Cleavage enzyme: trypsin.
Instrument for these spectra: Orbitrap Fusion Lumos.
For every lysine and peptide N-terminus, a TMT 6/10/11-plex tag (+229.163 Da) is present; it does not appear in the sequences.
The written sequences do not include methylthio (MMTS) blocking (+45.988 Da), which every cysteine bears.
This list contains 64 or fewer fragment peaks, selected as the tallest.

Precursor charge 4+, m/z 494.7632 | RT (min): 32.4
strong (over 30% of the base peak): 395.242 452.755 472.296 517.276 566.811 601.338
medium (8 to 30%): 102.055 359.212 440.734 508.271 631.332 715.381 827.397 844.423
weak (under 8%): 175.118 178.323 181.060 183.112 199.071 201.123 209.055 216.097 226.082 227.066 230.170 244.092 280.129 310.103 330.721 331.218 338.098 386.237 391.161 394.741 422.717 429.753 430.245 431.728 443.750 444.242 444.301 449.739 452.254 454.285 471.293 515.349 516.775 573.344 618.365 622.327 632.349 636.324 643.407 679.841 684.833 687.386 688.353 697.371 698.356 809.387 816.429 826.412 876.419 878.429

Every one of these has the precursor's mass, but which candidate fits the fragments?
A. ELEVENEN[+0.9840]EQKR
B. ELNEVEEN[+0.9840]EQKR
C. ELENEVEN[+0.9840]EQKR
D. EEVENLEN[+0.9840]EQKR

C
b and y ions with a match: 9 for A, 9 for B, 13 for C and 6 for D.

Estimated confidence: near certain
Peak annotations:
102.055,E immonium
175.118,y1
216.097,int. EN-CO
226.082,int. EN-H2O
230.170,cleaved tag
244.092,int. EN
330.721,y3^2
331.218,a1
359.212,b1
386.237,y4-H2O^2
395.242,y4^2
443.750,y5-H2O^2
444.242,y5-NH3^2
444.301,a2
452.755,y5^2
454.285,b2-H2O
472.296,b2
508.271,y6-H2O^2
515.349,y2-NH3
517.276,y6^2
566.811,y7^2
573.344,a3
601.338,b3
622.327,y8-H2O^2
631.332,y8^2
643.407,y3-NH3
679.841,y9-NH3^2
687.386,a4
688.353,y9^2
697.371,b4-H2O
698.356,b4-NH3
715.381,b4
816.429,a5
826.412,b5-H2O
827.397,b5-NH3
844.423,b5